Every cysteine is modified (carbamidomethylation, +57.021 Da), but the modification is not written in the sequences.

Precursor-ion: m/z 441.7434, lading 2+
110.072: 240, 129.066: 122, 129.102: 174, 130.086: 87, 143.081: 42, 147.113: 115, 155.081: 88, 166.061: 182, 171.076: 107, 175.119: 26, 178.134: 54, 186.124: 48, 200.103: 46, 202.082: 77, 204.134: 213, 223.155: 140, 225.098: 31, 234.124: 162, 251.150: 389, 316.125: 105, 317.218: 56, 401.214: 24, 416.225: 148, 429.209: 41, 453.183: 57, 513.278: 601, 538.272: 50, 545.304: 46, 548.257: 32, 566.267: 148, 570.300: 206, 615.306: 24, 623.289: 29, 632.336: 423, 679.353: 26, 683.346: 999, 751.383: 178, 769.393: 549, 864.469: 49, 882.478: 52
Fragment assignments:
y1 +K 147.11
y2 +G 204.13
y3 +I 317.22
y5 +NN 545.30
y6 +S 632.34
y7 +H 769.39
b2 +LH 251.15
b5 +SNN 566.27
b6 +I 679.35
y1-H2O 129.10
y1-NH3 130.09
y2-H2O 186.12
y6-NH3 615.31
y7-H2O 751.38
b5-H2O 548.26
a2 223.16
a5 538.27
precursor 882.48
int SN 202.08
int HS 225.10
int SNN 316.13
int SNNI 429.21
int HSNN 453.18
immonium H 110.07
Top hit: LHSNNIGK
Estimated confidence: confident
Mods: none
Calculated mass: 881.4719 Da
Precursor mass error: +0.4 ppm
Explained intensity: 53%
Bond coverage: 6 of 7
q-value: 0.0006
Peptide ends: one end was not made by the enzyme
Residues the ladder does not order: none

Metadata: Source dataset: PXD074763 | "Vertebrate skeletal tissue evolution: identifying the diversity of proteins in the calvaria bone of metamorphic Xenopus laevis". The sample under study is from Xenopus laevis. Digest: trypsin. Spectrometer: Q Exactive HF-X. Processing: isotope clusters collapsed and converted to charge 1; other peaks left as measured.